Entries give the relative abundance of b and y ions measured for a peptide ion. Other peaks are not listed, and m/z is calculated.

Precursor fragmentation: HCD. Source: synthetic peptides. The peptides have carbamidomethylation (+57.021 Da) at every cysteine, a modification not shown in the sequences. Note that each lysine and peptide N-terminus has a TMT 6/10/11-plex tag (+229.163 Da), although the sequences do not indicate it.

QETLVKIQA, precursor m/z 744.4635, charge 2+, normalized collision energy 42
218.114	4	y2
331.198	1	y3
358.229	88	b1
487.271	77	b2
579.368	97	b6^2
588.319	88	b3
635.910	26	b7^2
688.456	50	y4
699.940	14	b8^2
701.403	100	b4
787.524	21	y5
800.472	80	b5
900.608	11	y6
1130.698	11	y8
1157.729	1	b6

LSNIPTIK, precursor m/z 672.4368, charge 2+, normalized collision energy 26
343.254	22	b1
376.276	21	y1
430.286	8	b2
489.360	5	y2
544.329	21	b3
590.407	3	y3
657.413	74	b4
687.460	100	y4
754.466	1	b5
800.544	8	y5
855.514	4	b6
914.587	7	y6
968.598	11	b7
1001.619	23	y7

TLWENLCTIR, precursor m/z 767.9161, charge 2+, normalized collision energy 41
175.119	100	y1
288.203	18	y2
331.218	85	b1
389.251	12	y3
444.302	63	b2
549.281	12	y4
630.381	45	b3
662.365	11	y5
759.424	65	b4
776.408	38	y6
873.467	77	b5
905.451	20	y7
986.551	18	b6
1091.530	28	y8
1146.582	8	b7
1204.614	18	y9

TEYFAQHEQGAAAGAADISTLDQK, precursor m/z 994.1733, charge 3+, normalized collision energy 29
376.276	46	y1
460.260	11	b2
504.334	70	y2
553.777	33	b7^2
618.298	72	b8^2
619.361	30	y3
623.324	17	b3
682.328	50	b9^2
710.838	85	b10^2
732.445	15	y4
746.357	100	b11^2
770.392	31	b4
781.875	93	b12^2
817.394	48	b13^2
833.493	26	y5
841.429	30	b5
845.905	37	b14^2
881.423	30	b15^2
916.942	11	b16^2
920.525	56	y6
969.488	87	b6
974.455	39	b17^2
1006.516	9	y18^2
1030.997	11	b18^2
1033.609	35	y7
1106.547	26	b7
1148.636	31	y8
1219.673	39	y9
1235.589	17	b8
1290.710	19	y10
1347.732	65	y11
1363.648	9	b9
1418.769	44	y12
1489.806	26	y13
1617.865	17	y15

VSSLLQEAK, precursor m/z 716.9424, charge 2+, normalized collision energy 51
329.239	75	b1
376.276	24	y1
416.271	76	b2
447.313	22	y2
503.303	100	b3
576.355	8	y3
616.387	36	b4
704.414	3	y4
729.471	12	b5
817.498	2	y5
857.529	4	b6